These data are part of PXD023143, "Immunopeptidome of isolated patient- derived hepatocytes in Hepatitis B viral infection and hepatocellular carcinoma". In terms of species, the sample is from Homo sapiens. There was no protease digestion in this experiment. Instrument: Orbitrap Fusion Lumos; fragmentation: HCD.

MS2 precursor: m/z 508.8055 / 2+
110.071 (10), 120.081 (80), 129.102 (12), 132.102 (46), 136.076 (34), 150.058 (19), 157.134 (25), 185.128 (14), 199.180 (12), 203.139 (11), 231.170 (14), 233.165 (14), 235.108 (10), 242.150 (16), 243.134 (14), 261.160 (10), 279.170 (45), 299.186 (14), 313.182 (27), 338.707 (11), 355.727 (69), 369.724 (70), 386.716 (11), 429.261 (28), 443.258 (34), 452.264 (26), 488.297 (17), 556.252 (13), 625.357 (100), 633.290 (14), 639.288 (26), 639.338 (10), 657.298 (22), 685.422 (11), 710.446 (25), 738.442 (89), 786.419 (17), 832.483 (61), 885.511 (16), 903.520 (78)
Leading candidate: IAFRHLFL
Reliability: very strong, 99%
PTMs: none
Formula: C51H77N13O9
Theoretical neutral mass: 1015.5967 Da
Precursor error: -0.3 ppm
Share of listed intensity explained: 66%
Backbone bonds with an ion: 6 of 7
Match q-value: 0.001
Protein: Mucolipin-1 (MCOLN1, Q9GZU1)
Residues: 99-106
Species: Homo sapiens
Observed mass: 1015.596 Da
Matched peaks:
110.071 10 imm(H)
120.081 80 imm(F)
129.102 12 unassigned
132.102 46 y1
136.076 34 unassigned
150.058 19 unassigned
157.134 25 a2
185.128 14 b2
199.180 12 unassigned
203.139 11 unassigned
231.170 14 unassigned
233.165 14 unassigned
235.108 10 unassigned
242.150 16 unassigned
243.134 14 unassigned
261.160 10 y2-H2O
279.170 45 y2
299.186 14 unassigned
313.182 27 b5²⁺
338.707 11 unassigned
355.727 69 unassigned
369.724 70 b6²⁺
386.716 11 unassigned
429.261 28 unassigned
443.258 34 b7²⁺
452.264 26 y7²⁺
488.297 17 b4
556.252 13 unassigned
625.357 100 b5
633.290 14 unassigned
639.288 26 unassigned
639.338 10 unassigned
657.298 22 unassigned
685.422 11 unassigned
710.446 25 a6
738.442 89 b6
786.419 17 unassigned
832.483 61 y6
885.511 16 b7
903.520 78 y7